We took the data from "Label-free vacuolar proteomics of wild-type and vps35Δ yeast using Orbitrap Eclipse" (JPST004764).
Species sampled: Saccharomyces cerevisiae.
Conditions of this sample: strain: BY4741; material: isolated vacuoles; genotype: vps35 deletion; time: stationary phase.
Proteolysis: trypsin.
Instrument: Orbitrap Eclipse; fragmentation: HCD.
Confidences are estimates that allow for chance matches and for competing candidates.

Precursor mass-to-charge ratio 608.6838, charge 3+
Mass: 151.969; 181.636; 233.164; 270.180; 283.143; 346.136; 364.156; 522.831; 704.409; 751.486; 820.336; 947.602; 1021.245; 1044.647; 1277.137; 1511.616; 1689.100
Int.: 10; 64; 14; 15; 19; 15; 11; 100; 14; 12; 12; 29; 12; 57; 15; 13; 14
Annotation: y6 (751.486), y8 +PV (947.602), y9 +P (1044.647), y9++ (522.831), y12++ +ESF (704.409), b3 +GVI (270.180)
Candidate sequences:
#1 GVIFESFPPVLHLQLK (prob. 0.90)
Theoretical neutral mass: 1823.0345 Da
Error: -2.7 ppm
Share of listed intensity explained: 53%
Cleavages seen: 5 of 15
Source protein: Ubiquitin carboxyl-terminal hydrolase 15 (UBP15, P50101)
Location: 383-398
Neutral mass: 1823.030 Da
Order taken from the database: G1-I3, E5-F7, P9-V10, L11-K16